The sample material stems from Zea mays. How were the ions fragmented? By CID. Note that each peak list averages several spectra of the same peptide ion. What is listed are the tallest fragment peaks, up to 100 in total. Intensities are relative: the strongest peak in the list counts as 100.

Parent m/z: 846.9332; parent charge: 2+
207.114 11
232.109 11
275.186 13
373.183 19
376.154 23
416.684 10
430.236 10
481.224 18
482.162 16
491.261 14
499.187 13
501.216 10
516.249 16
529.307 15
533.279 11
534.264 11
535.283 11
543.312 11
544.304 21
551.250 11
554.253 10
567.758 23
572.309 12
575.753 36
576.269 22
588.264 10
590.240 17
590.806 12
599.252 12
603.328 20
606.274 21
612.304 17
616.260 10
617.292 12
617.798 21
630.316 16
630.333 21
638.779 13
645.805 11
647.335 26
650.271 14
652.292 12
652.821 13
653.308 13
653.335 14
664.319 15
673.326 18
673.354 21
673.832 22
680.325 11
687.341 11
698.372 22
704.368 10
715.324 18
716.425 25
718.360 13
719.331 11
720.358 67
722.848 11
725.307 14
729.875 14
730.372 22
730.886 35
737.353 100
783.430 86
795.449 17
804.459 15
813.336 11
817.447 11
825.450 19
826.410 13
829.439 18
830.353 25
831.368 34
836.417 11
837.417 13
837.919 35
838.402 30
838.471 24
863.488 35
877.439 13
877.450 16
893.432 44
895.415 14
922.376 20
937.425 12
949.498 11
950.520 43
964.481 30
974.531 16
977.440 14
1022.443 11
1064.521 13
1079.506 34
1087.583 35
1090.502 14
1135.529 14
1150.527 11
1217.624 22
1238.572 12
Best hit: SFLEEHSFLITDVR
Certainty: high
Also possible: -
Modified residues: none
Elemental formula: C77H117N19O24
Cleavages seen: 8 of 13
Stretches of unproven order: S1-F2, I10-T11, D12-R14
Annotation: {"a2": 207.114, "y9-H2O++": 535.283, "y9++": 544.304, "b5-H2O": 588.264, "y5": 603.328, "b5": 606.274, "b11++": 652.821, "y11-H2O++": 664.319, "y11++": 673.354, "y6": 716.425, "b6-H2O": 725.307, "y12++": 729.875, "y12++ 13C": 730.372, "y12++ 13C2": 730.886, "b7": 830.353, "precursor-H2O++": 837.919, "precursor-NH3++": 838.402, "y7": 863.488, "y8": 950.520, "b8": 977.440, "y9": 1087.583, "b9": 1090.502}